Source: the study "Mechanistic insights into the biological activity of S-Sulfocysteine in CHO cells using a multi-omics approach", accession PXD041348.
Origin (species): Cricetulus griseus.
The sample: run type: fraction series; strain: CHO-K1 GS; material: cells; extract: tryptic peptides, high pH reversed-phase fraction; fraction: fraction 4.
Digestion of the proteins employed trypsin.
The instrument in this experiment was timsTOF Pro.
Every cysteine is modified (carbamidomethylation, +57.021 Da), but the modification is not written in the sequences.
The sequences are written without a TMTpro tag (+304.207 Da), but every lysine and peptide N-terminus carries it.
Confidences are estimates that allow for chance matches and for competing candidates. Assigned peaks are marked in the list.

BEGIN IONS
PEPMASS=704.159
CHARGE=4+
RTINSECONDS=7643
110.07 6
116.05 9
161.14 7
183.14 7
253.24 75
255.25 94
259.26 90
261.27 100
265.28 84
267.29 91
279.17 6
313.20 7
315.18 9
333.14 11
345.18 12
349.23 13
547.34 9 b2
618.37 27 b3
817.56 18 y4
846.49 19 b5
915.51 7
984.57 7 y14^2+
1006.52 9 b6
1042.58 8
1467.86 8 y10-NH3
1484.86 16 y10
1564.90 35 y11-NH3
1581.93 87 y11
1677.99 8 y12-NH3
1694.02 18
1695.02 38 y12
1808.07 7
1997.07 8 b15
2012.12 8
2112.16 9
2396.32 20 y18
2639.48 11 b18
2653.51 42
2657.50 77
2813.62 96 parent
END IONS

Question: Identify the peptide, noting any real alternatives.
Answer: LEALDCILPPTRPTDKPLR (almost certain)